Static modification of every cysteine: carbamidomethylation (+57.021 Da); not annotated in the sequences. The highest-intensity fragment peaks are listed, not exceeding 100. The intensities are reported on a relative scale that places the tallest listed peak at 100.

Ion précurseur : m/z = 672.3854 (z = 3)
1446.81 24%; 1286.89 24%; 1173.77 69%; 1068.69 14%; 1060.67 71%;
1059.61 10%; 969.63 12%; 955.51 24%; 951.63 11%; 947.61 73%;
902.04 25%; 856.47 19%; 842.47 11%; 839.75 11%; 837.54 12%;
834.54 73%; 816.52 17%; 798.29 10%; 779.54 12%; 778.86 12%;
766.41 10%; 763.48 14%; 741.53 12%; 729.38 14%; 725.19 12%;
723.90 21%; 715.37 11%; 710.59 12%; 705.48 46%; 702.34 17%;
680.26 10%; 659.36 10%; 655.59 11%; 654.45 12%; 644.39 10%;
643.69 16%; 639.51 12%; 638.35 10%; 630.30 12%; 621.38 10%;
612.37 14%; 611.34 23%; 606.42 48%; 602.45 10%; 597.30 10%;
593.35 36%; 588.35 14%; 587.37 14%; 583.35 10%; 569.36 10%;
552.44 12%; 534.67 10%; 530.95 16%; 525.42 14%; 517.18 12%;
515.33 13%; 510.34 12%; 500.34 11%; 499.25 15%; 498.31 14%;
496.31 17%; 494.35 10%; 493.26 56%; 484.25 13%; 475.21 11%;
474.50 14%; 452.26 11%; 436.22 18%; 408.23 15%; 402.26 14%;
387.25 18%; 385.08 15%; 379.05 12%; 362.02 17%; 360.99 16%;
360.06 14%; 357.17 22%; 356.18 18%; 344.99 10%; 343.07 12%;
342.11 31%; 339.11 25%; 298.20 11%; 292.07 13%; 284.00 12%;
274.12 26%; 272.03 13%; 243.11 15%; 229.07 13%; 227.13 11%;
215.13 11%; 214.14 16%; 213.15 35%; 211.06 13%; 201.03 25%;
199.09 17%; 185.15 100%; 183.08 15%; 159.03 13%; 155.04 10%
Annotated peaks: 155.04 = y1, 185.15 = a2, 213.15 = b2, 342.11 = b3, 436.22 = y4, 474.50 = y9++, 493.26 = y5, 494.35 = y5 13C, 530.95 = y10++, 569.36 = b5, 587.37 = y11++, 588.35 = y6-H2O, 606.42 = y6, 705.48 = y7, 723.90 = y13++, 729.38 = b6, 816.52 = y8-H2O, 834.54 = y8, 837.54 = y15++, 842.47 = b7, 902.04 = y16++, 947.61 = y9, 951.63 = y17++, 955.51 = b8, 1060.67 = y10, 1068.69 = b9, 1173.77 = y11, 1286.89 = y12, 1446.81 = y13
Shortlist:
1) LVEVQCLLLLEVLGGSHK(+8.01): 0.99
PTMs: a heavy SILAC label on K18
Calculated mass: 2014.1376 Da
Error: -1.6 ppm
Backbone bonds with an ion: 14 of 17
Protein match: Stalled ribosome sensor GCN1 (GCN1, Q92616)
Position in protein: 142-159

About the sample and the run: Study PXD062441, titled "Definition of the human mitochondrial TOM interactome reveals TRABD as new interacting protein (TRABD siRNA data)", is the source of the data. The analysed material came from Homo sapiens. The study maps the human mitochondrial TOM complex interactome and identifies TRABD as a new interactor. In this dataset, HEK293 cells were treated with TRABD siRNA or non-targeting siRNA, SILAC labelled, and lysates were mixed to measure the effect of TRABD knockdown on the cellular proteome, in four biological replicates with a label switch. The sample: strain: HEK293 Flp-In T-REx; material: whole cell lysate; medium: SILAC DMEM high glucose with 10% dialyzed FBS; time: 72 h after siRNA transfection; silac mix: TRABD siRNA versus non-targeting siRNA. Proteins were digested with trypsin. Instrument: Orbitrap Ascend (fragmentation by HCD). Expect fragment mass errors of up to 0.5 m/z.